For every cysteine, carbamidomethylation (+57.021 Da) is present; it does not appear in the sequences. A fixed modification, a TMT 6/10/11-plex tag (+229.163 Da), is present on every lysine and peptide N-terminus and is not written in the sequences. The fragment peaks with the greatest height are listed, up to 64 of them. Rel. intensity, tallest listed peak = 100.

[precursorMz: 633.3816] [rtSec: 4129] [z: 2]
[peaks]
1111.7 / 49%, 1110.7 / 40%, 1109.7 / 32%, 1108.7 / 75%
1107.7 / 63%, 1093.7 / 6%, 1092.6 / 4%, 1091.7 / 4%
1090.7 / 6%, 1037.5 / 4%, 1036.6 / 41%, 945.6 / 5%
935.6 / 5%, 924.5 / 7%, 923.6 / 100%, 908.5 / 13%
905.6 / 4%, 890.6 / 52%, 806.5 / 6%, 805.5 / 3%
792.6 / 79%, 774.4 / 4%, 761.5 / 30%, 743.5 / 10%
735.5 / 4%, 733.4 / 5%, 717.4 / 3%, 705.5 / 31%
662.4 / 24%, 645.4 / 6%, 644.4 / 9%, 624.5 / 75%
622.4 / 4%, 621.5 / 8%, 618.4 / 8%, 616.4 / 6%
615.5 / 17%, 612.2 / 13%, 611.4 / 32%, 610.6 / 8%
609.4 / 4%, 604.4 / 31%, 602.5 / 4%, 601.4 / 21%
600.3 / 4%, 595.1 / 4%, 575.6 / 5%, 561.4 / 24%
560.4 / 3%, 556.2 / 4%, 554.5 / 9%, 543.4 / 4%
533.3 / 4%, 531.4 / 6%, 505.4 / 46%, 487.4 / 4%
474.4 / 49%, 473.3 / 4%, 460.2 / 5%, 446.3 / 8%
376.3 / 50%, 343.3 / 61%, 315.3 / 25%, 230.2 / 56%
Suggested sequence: LMSTVEK (0.99)
Mods: only the fixed ones; Error: +1.6 ppm; Bond coverage: 6 of 6; Observed mass: 1264.749 Da; Order not shown by the fragments: none
Identified fragments:
m/z 376.3: y1
m/z 505.4: y2
m/z 604.4: y3
m/z 705.5: y4
m/z 792.6: y5
m/z 923.6: y6
m/z 343.3: b1
m/z 474.4: b2
m/z 561.4: b3
m/z 662.4: b4
m/z 761.5: b5
m/z 890.6: b6
m/z 487.4: y2-H2O
m/z 905.6: y6-H2O
m/z 543.4: b3-H2O
m/z 644.4: b4-H2O
m/z 743.5: b5-H2O
m/z 315.3: a1
m/z 446.3: a2
m/z 533.3: a3
m/z 624.5: p-H2O²⁺
m/z 924.5: y6 isotope

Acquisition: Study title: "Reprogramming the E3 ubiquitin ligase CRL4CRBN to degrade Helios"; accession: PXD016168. Sample from Homo sapiens. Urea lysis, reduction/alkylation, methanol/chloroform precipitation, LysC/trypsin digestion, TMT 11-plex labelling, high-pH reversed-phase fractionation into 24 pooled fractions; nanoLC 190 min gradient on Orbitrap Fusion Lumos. Sample conditions: run type: fraction series; strain: Jurkat; material: cells; health: T-cell acute lymphoblastic leukemia cell line; time: 4 hours; tmt channels: vehicle (DMSO) x3, ALV1 1 µM, ALV2 1 µM; fraction: 23. The digestion used trypsin. Precursors were fragmented using CID; instrument: Orbitrap Fusion Lumos. Fragment masses are of low resolution, good to about 0.5 m/z.